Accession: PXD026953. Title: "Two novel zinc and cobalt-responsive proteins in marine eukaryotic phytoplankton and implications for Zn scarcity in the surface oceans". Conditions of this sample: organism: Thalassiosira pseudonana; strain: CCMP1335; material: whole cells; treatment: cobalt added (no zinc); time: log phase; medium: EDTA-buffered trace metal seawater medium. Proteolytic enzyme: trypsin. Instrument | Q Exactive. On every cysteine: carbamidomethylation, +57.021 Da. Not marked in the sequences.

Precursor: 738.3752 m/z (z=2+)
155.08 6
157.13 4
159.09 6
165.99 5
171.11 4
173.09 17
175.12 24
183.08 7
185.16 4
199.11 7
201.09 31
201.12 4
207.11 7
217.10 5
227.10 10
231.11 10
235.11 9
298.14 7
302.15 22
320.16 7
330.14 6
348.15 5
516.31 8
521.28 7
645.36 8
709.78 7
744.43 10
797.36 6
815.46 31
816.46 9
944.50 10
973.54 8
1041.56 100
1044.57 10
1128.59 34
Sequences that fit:
1) EAFSPEAVEDLLR	99%
Modifications: none; Monoisotopic mass: 1474.7304 Da; Share of listed intensity explained: 78%; Cleavages seen: 9 of 12; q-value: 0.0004; Precursor neutral mass: 1474.736 Da
Assigned peaks: 175.12: y1, 516.31: y4, 645.36: y5, 744.43: y6, 815.46: y7, 944.50: y8, 1041.56: y9, 521.28: y9++, 1128.59: y10, 201.09: b2, 348.15: b3, 183.08: b2-H2O, 330.14: b3-H2O, 173.09: a2, 320.16: a3, 171.11: AV internal, 199.11: PE-CO internal, 207.11: FS-CO internal, 217.10: FS-H2O internal, 227.10: PE internal, 235.11: FS internal, 298.14: PEA internal